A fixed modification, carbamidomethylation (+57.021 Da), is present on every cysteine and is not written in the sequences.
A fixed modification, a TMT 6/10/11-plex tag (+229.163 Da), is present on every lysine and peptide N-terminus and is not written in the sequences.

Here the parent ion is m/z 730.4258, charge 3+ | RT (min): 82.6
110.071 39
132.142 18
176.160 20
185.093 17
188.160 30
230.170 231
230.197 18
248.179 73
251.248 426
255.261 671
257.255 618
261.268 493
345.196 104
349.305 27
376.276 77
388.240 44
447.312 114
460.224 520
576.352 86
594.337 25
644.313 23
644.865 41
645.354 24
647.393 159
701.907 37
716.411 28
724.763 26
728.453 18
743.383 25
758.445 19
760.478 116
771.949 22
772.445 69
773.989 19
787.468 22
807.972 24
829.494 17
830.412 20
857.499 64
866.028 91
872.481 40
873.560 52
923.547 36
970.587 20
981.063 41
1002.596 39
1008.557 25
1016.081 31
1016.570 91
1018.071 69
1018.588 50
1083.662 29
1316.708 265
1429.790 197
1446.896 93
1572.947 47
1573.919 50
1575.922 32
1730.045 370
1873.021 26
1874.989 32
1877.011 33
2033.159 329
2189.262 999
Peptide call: DDPSVSKEILAEAK, very strong, 99%
Theoretical neutral mass: 2188.2559 Da | Precursor error: -0.2 ppm | Explained intensity: 47% | Cleavages seen: 12 of 13 | Protein: Immunoglobulin G-binding protein A (spa, P38507)
Identified fragments: {"2189.262": "precursor", "460.224": "b2", "1730.045": "y12", "1316.708": "b8", "230.170": "cleaved tag", "1429.790": "b9", "647.393": "y4", "760.478": "y5", "447.312": "y2", "345.196": "b1", "1446.896": "y9", "576.352": "y3", "376.276": "y1", "873.560": "y6", "1002.596": "y7", "743.383": "b5", "594.337": "b7^2+", "644.313": "b4", "771.949": "b10^2+", "830.412": "b6", "728.453": "PSVSK internal"}

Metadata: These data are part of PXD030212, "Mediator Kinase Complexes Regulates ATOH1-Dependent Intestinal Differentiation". The sample comes from Mus musculus. Sample details: material: small intestinal organoids. Protein digestion was performed with trypsin. Spectra were acquired on Orbitrap Exploris 480.